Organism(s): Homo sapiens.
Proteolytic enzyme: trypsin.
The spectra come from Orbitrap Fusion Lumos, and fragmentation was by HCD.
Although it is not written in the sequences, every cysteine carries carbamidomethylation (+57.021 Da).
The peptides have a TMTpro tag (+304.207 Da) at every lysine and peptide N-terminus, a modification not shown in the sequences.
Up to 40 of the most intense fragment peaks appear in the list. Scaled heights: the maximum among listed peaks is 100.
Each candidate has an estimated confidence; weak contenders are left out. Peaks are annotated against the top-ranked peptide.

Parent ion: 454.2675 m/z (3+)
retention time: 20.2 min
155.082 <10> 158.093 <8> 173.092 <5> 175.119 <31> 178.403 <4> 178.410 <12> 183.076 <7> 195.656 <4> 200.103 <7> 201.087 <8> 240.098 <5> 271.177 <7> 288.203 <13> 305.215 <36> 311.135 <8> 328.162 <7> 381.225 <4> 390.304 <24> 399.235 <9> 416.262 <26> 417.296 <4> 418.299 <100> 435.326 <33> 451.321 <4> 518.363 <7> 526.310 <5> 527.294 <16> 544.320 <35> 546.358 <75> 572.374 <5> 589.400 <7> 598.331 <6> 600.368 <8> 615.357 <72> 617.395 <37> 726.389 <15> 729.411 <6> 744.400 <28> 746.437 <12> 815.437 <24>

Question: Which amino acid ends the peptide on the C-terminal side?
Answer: Arginine [R].

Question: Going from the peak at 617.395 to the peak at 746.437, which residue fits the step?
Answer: The gap comes to 129.042. The residue that fits is glutamate (E), residue mass 129.043.

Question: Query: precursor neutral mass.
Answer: Take the m/z, subtract 1.00728, multiply what remains by 3, and you get 1359.781 Da.

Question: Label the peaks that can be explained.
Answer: {"158.093": "y1-NH3", "173.092": "int AE-CO", "175.119": "y1", "183.076": "int AE-H2O", "200.103": "int QA", "201.087": "int AE", "271.177": "y2-NH3", "288.203": "y2", "305.215": "tag ion", "328.162": "int AQQ", "390.304": "a1", "399.235": "y3-NH3", "416.262": "y3", "418.299": "b1", "518.363": "a2", "526.310": "y4-H2O", "527.294": "y4-NH3", "544.320": "y4", "546.358": "b2", "589.400": "a3", "598.331": "y5-NH3", "600.368": "b3-NH3", "615.357": "y5", "617.395": "b3", "726.389": "y6-H2O", "729.411": "b4-NH3", "744.400": "y6", "746.437": "b4", "815.437": "y7"}

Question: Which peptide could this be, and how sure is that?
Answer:
- LQAEAQQLR [99%]